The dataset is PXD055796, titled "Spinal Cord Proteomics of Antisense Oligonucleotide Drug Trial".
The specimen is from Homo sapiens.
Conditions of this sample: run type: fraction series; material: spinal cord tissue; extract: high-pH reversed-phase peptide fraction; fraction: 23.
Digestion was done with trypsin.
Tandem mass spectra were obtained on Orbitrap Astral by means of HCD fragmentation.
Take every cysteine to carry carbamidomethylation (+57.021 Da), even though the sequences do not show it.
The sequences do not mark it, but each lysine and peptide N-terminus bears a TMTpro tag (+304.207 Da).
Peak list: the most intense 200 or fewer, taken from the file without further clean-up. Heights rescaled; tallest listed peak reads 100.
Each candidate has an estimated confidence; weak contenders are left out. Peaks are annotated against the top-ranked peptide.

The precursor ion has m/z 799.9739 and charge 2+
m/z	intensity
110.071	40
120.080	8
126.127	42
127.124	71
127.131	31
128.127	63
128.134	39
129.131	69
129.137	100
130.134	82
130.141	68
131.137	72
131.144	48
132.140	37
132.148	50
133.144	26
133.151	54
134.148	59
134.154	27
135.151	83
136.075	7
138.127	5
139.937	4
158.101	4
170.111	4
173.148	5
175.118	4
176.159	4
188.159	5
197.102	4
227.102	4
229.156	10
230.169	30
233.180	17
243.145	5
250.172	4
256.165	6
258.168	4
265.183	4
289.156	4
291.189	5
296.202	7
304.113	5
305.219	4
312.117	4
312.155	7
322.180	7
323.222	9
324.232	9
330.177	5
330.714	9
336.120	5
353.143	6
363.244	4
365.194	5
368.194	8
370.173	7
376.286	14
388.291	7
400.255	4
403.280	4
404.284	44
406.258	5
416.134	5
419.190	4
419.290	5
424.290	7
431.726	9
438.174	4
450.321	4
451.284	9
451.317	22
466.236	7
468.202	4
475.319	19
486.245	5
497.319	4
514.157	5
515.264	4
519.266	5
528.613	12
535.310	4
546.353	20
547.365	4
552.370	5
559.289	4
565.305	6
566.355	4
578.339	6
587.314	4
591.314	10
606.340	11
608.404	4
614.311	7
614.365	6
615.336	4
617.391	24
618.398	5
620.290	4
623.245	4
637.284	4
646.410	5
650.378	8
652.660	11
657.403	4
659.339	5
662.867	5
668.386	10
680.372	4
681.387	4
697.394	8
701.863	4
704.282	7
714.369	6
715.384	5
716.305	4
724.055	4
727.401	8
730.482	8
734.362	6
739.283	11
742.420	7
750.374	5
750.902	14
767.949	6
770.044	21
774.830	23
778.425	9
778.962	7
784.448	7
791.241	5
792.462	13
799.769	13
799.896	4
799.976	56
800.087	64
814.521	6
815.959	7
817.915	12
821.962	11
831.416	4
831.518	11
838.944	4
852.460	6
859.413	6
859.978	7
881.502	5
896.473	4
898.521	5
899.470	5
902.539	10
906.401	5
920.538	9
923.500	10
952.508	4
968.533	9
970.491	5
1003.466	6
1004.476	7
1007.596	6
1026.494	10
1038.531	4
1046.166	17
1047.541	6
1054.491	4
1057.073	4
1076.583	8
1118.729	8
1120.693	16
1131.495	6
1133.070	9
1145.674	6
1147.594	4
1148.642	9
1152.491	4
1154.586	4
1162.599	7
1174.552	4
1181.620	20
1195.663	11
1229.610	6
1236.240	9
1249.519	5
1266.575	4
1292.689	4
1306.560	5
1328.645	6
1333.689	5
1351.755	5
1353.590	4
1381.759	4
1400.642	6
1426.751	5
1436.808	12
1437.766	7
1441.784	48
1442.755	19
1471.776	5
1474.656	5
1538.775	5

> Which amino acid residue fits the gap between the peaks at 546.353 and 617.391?
Between the peaks lies a gap of 71.038, matching alanine (A), for which the residue mass is 71.037.

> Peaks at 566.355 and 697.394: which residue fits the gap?
Gap: 131.039 | Match: methionine (M) | Residue mass: 131.040

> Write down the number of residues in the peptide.
Peptide length = 10 residues.

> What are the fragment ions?
y1 +K = 451.32, y2 +D = 566.36, y3 +M = 697.39, y9 = 1195.66, b1 +V = 404.28, b2 +A = 475.32, b3 +A = 546.35, b4 +A = 617.39, b5 +L = 730.48, b6 +T = 831.52, b9 +AMD = 1148.64, y3-NH3 = 680.37, y5-NH3 = 852.46, a1 = 376.29, parent 2+ = 799.98, reporter ion = 126.13, reporter ion = 127.12, reporter ion = 127.13, reporter ion = 128.13, reporter ion = 128.13, reporter ion = 129.13, reporter ion = 129.14, reporter ion = 130.13, reporter ion = 130.14, reporter ion = 131.14, reporter ion = 131.14, reporter ion = 132.14, reporter ion = 132.15, reporter ion = 133.14, reporter ion = 133.15, reporter ion = 134.15, reporter ion = 134.15, reporter ion = 135.15, b4 M+1 = 618.40

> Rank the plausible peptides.
VAAALTAMDK (confidence 0.99)

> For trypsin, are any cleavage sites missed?
No, none.

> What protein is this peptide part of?
Thymidine phosphorylase (TYMP, P19971), residues 266 to 275.

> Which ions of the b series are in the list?
b1, b2, b3, b4, b5, b6 and b9.

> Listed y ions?
y1, y2, y3 and y9.